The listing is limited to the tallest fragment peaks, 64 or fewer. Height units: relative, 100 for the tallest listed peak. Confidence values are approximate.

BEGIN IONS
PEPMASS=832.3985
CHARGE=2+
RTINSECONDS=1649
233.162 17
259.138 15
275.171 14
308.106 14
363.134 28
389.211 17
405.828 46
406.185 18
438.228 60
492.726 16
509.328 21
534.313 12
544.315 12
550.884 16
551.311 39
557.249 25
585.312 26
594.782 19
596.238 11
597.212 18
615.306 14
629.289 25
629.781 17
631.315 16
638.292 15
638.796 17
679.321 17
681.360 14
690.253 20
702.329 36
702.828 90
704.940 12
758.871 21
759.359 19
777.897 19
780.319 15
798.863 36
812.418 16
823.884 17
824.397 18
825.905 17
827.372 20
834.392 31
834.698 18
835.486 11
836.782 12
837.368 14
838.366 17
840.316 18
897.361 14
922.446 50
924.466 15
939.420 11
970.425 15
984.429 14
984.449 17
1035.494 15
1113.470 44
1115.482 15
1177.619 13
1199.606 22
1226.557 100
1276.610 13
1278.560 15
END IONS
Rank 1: FLQSHENQEIYQK
Match probability: 0.99
Formula: C74H110N20O24; Calculated mass: 1662.8002 Da; Error: -10.7 ppm; Backbone bonds with an ion: 10 of 12; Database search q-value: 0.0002; Observed mass: 1662.782 Da; Stretches of unproven order: H5-E6, N7-Q8
Labelled peaks:
233.162	a2
275.171	y2
389.211	b3
438.228	y3
492.726	b8++
551.311	y4
557.249	b9++
594.782	y9++
629.289	y10-H2O++
629.781	y10-NH3++
638.292	y10++
638.796	y10++ iso1
702.329	y11++
758.871	y12++
759.359	b12++
823.884	precursor-NH3++
838.366	b7-H2O
922.446	y7
984.449	b8
1113.470	b9
1226.557	b10

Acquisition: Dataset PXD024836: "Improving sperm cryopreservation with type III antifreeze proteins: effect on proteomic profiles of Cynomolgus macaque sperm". Protein cleavage by trypsin. Instrument: timsTOF Pro.